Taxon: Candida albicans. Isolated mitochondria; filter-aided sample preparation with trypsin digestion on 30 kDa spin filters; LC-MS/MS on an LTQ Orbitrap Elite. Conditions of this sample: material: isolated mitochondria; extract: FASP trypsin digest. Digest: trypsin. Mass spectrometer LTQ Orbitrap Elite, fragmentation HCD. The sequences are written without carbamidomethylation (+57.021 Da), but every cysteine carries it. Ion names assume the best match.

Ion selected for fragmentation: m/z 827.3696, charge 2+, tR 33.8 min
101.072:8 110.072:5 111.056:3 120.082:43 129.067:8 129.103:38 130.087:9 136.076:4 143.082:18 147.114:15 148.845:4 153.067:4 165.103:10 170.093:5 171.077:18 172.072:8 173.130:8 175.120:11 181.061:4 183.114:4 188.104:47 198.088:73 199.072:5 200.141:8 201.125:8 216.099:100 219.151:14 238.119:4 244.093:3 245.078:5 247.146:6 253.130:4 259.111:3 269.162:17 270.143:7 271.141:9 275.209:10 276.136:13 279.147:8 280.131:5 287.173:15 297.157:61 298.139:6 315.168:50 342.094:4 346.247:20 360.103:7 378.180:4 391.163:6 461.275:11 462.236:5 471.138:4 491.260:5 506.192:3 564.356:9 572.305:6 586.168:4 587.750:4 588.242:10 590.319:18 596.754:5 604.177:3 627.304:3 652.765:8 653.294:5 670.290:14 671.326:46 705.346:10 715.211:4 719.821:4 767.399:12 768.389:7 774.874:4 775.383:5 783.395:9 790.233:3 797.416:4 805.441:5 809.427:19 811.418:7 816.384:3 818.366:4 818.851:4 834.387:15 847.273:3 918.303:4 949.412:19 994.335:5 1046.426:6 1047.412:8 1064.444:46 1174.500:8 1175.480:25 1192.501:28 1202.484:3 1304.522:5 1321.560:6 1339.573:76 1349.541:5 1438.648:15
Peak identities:
imm Q	101.072
imm F	120.082
y_1-H2O+	129.103
y_1-NH3+	130.087
y_1+	147.114
int TV-CO	173.130
int TV-H2O	183.114
a_2+	188.104
b_2-H2O+	198.088
b_2-NH3+	199.072
int AK	200.141
int TV	201.125
b_2+	216.099
int VF-CO	219.151
int QD	244.093
int DE	245.078
int VF	247.146
y_2+	275.209
int FQ	276.136
a_3+	287.173
b_3-H2O+	297.157
b_3-NH3+	298.139
b_3+	315.168
int DDE-H2O	342.094
y_3+	346.247
int DDE	360.103
int FQD	391.163
y_4+	461.275
b_4+	462.236
int FQDD	506.192
y_5-H2O+	572.305
y_10-H2O++	587.750
y_10-NH3++	588.242
y_5+	590.319
y_10++	596.754
y_11++	670.290
y_6+	705.346
y_12++	719.821
y_7-H2O+	816.384
p-H2O++	818.366
p-NH3++	818.851
y_7+	834.387
y_8+	949.412
y_9-NH3+	1047.412
y_9+	1064.444
y_10-H2O+	1174.500
y_10-NH3+	1175.480
y_10+	1192.501
y_11-H2O+	1321.560
y_11+	1339.573
y_12+	1438.648
Plausible peptides:
  NTVFQDDEDEDAKK (confidence 99%)
Molecular formula: C68H104N18O30; Calculated mass: 1652.7166 Da; Error: +4.9 ppm; Bonds covered: 12 of 13; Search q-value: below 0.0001; Neutral mass: 1652.725 Da; Order not fixed by the main ion series: N1-T2